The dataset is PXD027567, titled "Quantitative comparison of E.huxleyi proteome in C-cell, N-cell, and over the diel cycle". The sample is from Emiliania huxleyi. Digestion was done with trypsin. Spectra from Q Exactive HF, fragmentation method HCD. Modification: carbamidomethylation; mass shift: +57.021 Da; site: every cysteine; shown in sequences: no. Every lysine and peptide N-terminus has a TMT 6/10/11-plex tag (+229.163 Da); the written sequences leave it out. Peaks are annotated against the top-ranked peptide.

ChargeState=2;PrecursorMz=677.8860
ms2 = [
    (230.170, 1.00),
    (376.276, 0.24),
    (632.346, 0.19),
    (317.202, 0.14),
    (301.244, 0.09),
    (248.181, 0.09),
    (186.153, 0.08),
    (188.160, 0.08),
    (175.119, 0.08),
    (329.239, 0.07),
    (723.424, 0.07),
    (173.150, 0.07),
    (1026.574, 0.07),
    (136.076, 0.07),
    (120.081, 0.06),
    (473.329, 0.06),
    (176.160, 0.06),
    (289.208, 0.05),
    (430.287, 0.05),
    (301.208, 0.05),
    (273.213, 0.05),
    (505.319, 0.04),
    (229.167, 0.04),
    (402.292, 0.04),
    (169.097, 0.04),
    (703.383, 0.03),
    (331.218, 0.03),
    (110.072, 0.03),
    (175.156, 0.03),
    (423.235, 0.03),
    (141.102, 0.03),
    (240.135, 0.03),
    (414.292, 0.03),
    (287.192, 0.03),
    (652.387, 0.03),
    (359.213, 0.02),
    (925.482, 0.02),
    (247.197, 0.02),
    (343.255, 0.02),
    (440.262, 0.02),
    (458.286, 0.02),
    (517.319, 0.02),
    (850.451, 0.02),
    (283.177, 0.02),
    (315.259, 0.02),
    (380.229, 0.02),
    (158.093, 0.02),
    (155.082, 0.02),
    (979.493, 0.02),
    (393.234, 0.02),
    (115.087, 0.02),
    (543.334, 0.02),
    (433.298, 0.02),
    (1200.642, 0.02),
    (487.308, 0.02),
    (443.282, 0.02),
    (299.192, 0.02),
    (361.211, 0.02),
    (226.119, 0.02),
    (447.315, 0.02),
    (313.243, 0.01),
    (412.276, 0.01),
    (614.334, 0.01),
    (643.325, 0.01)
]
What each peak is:
| m/z | ion |
|---|---|
| 120.081 | Imm-F |
| 230.170 | whole tag |
| 289.208 | a1 |
| 317.202 | b1 |
| 376.276 | y1 |
| 402.292 | a2 |
| 412.276 | b2-H2O |
| 430.287 | b2 |
| 487.308 | y2-H2O |
| 505.319 | y2 |
| 517.319 | b3 |
| 614.334 | b4-H2O |
| 632.346 | b4 |
| 652.387 | y3 |
| 703.383 | b5 |
| 723.424 | y4 |
| 850.451 | b6 |
| 925.482 | y6 |
| 979.493 | b7 |
First choice: SLSDAFEK (confidence 99%)
Modifications: only the fixed ones | Elemental formula: C55[13C]8H101N11[15N]2O19 | Calculated mass: 1353.7546 Da | Cleavages seen: 7 of 7 | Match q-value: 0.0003 | Protein: Bromo domain-containing protein (EMIHUDRAFT_441505, R1DFC2) | Species: Emiliania huxleyi | Residues the ladder does not order: none